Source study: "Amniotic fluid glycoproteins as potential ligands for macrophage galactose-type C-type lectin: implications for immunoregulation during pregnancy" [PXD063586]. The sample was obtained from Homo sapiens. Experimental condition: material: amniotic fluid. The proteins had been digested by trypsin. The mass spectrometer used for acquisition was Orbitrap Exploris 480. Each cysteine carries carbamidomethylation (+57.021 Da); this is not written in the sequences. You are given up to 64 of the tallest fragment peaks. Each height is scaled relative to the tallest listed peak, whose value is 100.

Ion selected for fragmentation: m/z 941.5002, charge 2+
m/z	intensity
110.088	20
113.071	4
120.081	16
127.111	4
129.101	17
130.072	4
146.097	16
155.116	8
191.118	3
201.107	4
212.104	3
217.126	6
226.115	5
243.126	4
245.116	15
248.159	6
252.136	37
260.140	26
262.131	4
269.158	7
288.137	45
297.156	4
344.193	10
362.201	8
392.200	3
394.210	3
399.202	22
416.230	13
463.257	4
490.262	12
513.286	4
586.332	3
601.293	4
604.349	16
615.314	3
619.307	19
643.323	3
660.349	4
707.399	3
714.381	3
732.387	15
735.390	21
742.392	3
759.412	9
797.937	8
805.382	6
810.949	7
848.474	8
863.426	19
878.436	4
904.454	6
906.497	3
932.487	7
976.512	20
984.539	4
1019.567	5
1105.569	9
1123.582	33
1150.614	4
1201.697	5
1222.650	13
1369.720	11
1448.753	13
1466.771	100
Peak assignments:
248.159,y2+
362.201,y3+
490.262,y4+
619.307,y5+
732.387,y6+
863.426,y7+
976.512,y8+
1123.582,y9+
1222.650,y10+
1369.720,y11+
1466.771,y12+
797.937,y13++
288.137,b2+
416.230,b3+
513.286,b4+
660.349,b5+
759.412,b6+
906.497,b7+
1019.567,b8+
1150.614,b9+
129.101,y1-H2O+
344.193,y3-H2O+
601.293,y5-H2O+
714.381,y6-H2O+
1105.569,y9-H2O+
1448.753,y12-H2O+
399.202,b3-NH3+
643.323,b5-NH3+
742.392,b6-NH3+
146.097,a1+
260.140,a2+
932.487,prec-H2O++
392.200,FLM internal
394.210,FVF internal
604.349,PFVFL internal
735.390,PFVFLM internal
120.081,imm F
Likeliest peptide: [Delta:H(2)C(2)]-FNKPFVFLMIEQNTK 85%
Precursor error: -0.0 ppm
Cleavages seen: 12 of 14
Protein: Alpha-1-antitrypsin (SERPINA1, P01009)
Protein's organism: Homo sapiens
Measured neutral mass: 1880.986 Da
Stretches of unproven order: F1-N2, T14-K15